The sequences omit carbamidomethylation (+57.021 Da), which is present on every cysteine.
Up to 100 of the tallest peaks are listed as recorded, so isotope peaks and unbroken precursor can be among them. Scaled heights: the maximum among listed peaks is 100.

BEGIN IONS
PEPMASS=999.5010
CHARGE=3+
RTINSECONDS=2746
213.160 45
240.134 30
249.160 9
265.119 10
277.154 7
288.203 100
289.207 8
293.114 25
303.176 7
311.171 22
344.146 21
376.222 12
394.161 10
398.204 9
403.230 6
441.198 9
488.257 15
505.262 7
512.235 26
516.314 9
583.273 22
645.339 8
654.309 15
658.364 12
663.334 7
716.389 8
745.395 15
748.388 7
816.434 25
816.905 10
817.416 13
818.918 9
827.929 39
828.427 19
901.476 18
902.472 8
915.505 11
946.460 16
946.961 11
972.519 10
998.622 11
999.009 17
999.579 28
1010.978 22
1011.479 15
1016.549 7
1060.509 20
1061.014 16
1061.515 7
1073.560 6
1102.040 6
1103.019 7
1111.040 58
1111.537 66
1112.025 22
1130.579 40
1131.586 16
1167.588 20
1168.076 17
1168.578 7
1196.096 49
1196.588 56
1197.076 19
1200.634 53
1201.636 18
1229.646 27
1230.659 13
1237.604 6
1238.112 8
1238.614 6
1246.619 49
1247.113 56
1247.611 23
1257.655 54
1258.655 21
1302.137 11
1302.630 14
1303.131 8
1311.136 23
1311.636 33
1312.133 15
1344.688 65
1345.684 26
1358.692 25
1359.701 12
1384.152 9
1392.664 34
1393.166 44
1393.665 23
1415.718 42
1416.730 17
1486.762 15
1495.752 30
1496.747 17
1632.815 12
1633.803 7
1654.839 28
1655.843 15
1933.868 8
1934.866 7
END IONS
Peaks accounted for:
288.203 → y2
1111.537 → y20^2 isotope
1111.040 → y20^2
1196.588 → y22^2 isotope
1247.113 → y23^2 isotope
1196.096 → y22^2
1246.619 → y23^2
213.160 → b2
1393.166 → y25^2 isotope
1130.579 → y11
1392.664 → y25^2
1311.636 → y24^2 isotope
1495.752 → y14
1229.646 → y12
1358.692 → y13
293.114 → int(YE)
1393.665 → y25^2 2nd isotope
1247.611 → y23^2 2nd isotope
1311.136 → y24^2
1010.978 → y18^2
1167.588 → y21^2
1060.509 → y19^2
901.476 → y8
1496.747 → y14 isotope
1131.586 → y11 isotope
1061.014 → y19^2 isotope
946.460 → y17^2
1312.133 → y24^2 2nd isotope
1011.479 → y18^2 isotope
1302.630 → y24-18^2 isotope
1230.659 → y12 isotope
1632.815 → y15
376.222 → b3
1359.701 → y13 isotope
1302.137 → y24-18^2
946.961 → y17^2 isotope
265.119 → int(YE-28)
816.905 → y15^2
972.519 → y9
394.161 → int(YET)
516.314 → y4
249.160 → int(LY-28)
289.207 → y2 isotope
1303.131 → y24-18^2 2nd isotope
902.472 → y8 isotope
716.389 → y6
1238.112 → y23-18^2 isotope
505.262 → b4
277.154 → int(LY)
1061.515 → y19^2 2nd isotope
663.334 → b6
748.388 → y14^2
403.230 → y3
1102.040 → y20-18^2
1073.560 → y10
1237.604 → y23-18^2
1238.614 → y23-18^2 2nd isotope
Proposed peptide: VLYETGITVEMQHHEVGTAGQAEIDIR
Certainty: confident, 99%
PTMs: none; Molecular formula: C129H206N36O44S; Calculated monoisotopic mass: 2995.4709 Da; Precursor mass error: +3.4 ppm; Explained intensity: 59%; Bond coverage: 21 of 26; Observed mass: 2995.481 Da

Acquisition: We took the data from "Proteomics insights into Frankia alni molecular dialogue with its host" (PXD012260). organism=Frankia alni ACN14a. Sample details: strain: ACN14a. The sample was digested using trypsin. Acquisition was done on Q Exactive.